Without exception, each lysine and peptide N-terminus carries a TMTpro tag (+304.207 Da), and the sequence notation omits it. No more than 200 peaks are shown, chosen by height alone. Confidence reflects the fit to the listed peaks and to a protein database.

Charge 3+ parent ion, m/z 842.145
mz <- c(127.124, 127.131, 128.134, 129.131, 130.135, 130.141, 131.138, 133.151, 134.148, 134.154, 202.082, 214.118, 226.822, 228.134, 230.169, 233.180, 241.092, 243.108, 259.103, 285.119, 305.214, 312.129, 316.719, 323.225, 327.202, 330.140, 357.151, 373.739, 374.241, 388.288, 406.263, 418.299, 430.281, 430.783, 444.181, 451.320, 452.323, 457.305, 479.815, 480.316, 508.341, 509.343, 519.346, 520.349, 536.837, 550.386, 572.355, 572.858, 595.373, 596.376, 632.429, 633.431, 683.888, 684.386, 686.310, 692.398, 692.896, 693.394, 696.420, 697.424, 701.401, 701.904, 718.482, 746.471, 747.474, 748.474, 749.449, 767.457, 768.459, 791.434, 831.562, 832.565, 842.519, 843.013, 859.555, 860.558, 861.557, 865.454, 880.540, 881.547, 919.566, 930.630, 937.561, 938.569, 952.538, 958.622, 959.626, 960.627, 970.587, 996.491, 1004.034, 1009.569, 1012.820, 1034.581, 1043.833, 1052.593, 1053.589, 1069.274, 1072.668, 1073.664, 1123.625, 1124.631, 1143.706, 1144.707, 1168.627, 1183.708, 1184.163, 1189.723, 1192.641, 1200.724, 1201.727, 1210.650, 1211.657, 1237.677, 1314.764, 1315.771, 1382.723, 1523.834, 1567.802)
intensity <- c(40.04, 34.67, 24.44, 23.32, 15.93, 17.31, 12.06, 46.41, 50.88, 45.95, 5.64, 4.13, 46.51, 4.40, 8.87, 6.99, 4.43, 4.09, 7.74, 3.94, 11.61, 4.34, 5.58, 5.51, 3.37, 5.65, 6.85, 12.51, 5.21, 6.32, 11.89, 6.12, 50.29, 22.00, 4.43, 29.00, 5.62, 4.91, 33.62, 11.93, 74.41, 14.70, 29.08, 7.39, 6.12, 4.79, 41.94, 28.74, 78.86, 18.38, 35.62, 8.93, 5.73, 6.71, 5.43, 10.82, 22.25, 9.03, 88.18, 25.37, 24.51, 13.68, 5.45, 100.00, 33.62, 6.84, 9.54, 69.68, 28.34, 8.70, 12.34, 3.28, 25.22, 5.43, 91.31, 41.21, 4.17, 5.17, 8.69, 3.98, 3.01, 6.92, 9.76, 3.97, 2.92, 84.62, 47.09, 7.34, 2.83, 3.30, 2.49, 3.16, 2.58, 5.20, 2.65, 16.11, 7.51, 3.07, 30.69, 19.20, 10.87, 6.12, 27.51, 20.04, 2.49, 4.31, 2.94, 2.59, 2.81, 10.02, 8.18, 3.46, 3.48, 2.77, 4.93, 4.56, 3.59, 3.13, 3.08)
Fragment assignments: 451.320 y1 +K, 508.341 y2 +G, 595.373 y3 +S, 696.420 y4 +T, 767.457 y5 +A, 880.540 y6 +L, 937.561 y7 +G, 1052.593 y8 +S[Formyl], 1123.625 y9 +A, 1210.650 y10 +S, 406.263 b1 +T, 519.346 b2 +I, 632.429 b3 +L, 746.471 b4 +N, 859.555 b5 +L, 958.622 b6 +V, 1072.668 b7 +N, 1143.706 b8 +A, 1200.724 b9 +G, 1314.764 b10 +N, 749.449 y5-H2O, 1034.581 y8-H2O, 1192.641 y10-H2O, 1183.708 b9-NH3, 718.482 a4, 831.562 a5, 930.630 a6, 202.082 internal NS, 214.118 internal VN, 228.134 internal LN, 241.092 internal GNS-H2O, 243.108 internal NAG, 259.103 internal GNS, 327.202 internal NLV, 330.140 internal AGNS, 357.151 internal NAGN, 305.214 tag ion, 127.124 tag reporter, 127.131 tag reporter, 128.134 tag reporter, 129.131 tag reporter, 130.135 tag reporter, 130.141 tag reporter, 131.138 tag reporter, 133.151 tag reporter, 134.148 tag reporter, 134.154 tag reporter, 452.323 y1 M+1, 509.343 y2 M+1, 520.349 b2 M+1, 596.376 y3 M+1, 633.431 b3 M+1, 697.424 y4 M+1, 747.474 b4 M+1, 748.474 b4 M+2, 768.459 y5 M+1, 832.565 a5 M+1, 860.558 b5 M+1, 861.557 b5 M+2, 881.547 y6 M+1, 938.569 y7 M+1, 959.626 b6 M+1, 960.627 b6 M+2, 1053.589 y8 M+1, 1073.664 b7 M+1, 1124.631 y9 M+1, 1144.707 b8 M+1, 1201.727 b9 M+1, 1211.657 y10 M+1, 1315.771 b10 M+1
Plausible peptides: {"TILNLVNAGNSAS[Formyl]GLATSGK": 0.90}
Calculated monoisotopic mass: 2523.4154 Da
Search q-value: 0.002
Precursor neutral mass: 2523.413 Da

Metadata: Proteins were proteolysed with trypsin. For these measurements the instrument was Orbitrap Fusion Lumos.